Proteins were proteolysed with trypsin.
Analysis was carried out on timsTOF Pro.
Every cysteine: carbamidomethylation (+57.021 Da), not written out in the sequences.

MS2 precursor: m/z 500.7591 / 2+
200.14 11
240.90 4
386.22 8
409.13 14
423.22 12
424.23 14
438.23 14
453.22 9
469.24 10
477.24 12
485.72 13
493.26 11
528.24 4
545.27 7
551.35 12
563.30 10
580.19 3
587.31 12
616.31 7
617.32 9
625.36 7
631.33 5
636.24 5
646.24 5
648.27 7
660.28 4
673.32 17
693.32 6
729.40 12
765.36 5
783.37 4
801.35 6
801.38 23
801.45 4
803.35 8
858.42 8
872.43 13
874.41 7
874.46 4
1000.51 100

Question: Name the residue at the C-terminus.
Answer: R = arginine.

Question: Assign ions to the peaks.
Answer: 545.27 = y5+, 616.31 = y6+ +A, 673.32 = y7+ +G, 801.38 = y9+ +GA, 872.43 = y10+ +A, 200.14 = b2+ +KA, 528.24 = y5-NH3+, 783.37 = y9-H2O+, 1000.51 = precursor+

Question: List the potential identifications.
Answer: KAGAGAPSADR (99%)